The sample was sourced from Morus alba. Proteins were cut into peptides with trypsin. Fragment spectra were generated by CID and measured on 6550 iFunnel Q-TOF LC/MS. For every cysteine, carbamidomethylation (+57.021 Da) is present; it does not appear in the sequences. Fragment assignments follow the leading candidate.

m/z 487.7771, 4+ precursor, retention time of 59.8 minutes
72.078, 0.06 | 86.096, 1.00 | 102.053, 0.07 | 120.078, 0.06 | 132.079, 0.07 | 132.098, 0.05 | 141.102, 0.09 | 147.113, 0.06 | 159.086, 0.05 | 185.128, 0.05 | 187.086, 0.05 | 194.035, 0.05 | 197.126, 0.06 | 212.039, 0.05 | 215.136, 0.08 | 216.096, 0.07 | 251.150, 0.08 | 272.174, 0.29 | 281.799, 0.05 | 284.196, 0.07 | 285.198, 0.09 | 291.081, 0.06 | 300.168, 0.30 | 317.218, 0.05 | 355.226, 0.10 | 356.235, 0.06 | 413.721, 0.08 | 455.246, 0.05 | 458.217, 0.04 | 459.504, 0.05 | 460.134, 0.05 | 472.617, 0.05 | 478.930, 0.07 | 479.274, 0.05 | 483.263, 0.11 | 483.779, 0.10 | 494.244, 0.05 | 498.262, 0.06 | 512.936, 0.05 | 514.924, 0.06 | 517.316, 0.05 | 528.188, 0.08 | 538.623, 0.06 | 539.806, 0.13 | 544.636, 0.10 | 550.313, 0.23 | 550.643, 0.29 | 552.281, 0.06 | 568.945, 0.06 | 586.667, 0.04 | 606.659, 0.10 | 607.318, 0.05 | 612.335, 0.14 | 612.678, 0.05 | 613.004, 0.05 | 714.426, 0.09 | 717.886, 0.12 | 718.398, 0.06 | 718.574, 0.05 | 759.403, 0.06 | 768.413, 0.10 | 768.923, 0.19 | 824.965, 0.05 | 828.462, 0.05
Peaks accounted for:
m/z 714.426: y6
m/z 828.462: y7
m/z 483.263: y8++
m/z 539.806: y9++
m/z 717.886: y12++
m/z 478.930: y12+++
m/z 768.413: y13++
m/z 824.965: y14++
m/z 550.313: y14+++
m/z 612.335: y15+++
m/z 459.504: y15++++
m/z 300.168: b2
m/z 759.403: y13-H2O++
m/z 272.174: a2
m/z 197.126: IT-H2O internal
m/z 215.136: IT internal
m/z 216.096: TN internal
m/z 251.150: IH internal
m/z 72.078: immonium V
m/z 86.096: immonium L/I
m/z 102.053: immonium E
m/z 550.643: y14+++ 13C
ID: IWITNEIIHNPTVNKR
Match confidence: 99%
Mods: none; Formula: C88H142N26O24; Monoisotopic mass: 1947.0690 Da; Precursor mass error: +5.3 ppm; Bond coverage: 8 of 15; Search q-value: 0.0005; Observed mass: 1947.079 Da